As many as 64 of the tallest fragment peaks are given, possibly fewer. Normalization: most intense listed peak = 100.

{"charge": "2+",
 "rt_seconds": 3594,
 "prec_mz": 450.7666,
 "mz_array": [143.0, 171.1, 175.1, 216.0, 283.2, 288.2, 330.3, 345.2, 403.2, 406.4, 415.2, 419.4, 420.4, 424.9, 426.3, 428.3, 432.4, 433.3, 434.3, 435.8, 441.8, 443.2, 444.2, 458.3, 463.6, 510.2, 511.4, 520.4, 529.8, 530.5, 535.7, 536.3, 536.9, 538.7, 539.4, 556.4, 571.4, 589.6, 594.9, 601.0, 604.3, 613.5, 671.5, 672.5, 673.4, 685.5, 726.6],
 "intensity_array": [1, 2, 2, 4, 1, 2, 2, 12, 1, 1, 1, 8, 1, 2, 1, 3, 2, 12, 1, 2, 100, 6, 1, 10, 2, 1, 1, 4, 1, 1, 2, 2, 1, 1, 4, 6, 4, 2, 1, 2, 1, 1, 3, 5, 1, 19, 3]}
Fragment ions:
mz,ion
175.1,y1+
345.2,y3+
458.3,y4+
571.4,y5+
685.5,y6+
216.0,b2+
443.2,b4+
556.4,b5+
539.4,b5-NH3+
441.8,precursor-H2O++
444.2,b4+ M+1
Rank 1: (cam)-GTNLLGIR
Probability correct: 0.65
Measured neutral mass: 899.519 Da

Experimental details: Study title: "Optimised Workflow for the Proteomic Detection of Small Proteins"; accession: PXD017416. Biological source: Bacillus subtilis subsp. subtilis str. 168. Digest: trypsin. Which fragmentation method? CID. Expect fragment mass errors of up to 0.5 m/z.